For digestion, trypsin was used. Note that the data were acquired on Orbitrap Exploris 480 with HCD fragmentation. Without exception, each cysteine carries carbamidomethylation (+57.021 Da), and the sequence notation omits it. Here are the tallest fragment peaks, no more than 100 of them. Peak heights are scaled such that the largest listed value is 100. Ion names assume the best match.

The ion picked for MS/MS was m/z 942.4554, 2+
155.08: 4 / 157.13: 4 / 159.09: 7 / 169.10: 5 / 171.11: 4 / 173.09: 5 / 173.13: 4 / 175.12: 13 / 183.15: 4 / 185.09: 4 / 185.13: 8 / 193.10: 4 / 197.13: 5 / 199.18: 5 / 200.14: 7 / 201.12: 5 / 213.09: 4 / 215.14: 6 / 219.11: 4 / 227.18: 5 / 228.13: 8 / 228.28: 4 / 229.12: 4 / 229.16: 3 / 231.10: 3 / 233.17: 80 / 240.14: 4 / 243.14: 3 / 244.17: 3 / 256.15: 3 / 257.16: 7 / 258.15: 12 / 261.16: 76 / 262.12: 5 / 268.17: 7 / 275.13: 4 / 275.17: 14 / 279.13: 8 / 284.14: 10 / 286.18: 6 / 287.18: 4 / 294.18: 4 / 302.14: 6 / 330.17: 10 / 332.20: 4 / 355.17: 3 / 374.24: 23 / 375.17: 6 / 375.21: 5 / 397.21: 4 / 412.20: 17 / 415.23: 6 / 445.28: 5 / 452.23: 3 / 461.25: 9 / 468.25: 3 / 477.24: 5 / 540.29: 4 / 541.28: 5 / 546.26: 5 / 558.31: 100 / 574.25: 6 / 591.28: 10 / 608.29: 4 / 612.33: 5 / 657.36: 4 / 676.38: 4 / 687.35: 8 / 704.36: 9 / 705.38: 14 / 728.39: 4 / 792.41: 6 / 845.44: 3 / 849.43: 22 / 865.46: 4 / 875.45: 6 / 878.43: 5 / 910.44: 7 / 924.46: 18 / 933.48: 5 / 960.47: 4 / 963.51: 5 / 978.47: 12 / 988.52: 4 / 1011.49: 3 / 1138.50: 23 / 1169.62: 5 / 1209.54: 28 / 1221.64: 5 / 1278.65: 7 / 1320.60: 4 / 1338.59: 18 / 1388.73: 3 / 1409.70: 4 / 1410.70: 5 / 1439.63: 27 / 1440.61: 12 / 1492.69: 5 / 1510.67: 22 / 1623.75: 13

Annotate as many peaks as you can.
558.31 y4, 233.17 a2, 261.16 b2, 1209.54 y10, 1439.63 y12, 374.24 b3, 1138.50 y9, 849.43 y7, 1510.67 y13, 1338.59 y11, 412.20 int(PWQ), 275.17 y2, 705.38 y5, 1623.75 y14, 258.15 y2-NH3, 978.47 y8, 284.14 int(PW), 461.25 y3, 185.13 int(LA), 268.17 int(LAT-H2O), 159.09 imm W, 257.16 y2-H2O, 286.18 int(LAT), 792.41 y6, 227.18 int(IL), 445.28 b4, 541.28 y4-NH3, 173.09 int(AT), 199.18 int(IL-CO), 157.13 int(LA-CO), 657.36 b6-H2O, 155.08 int(AT-H2O), 728.39 b7-H2O, 960.47 y8-H2O, 213.09 int(TE-H2O), 231.10 int(TE), 256.15 int(PW-CO)

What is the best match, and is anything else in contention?
- FILATEACEGSFPWQK (near certain)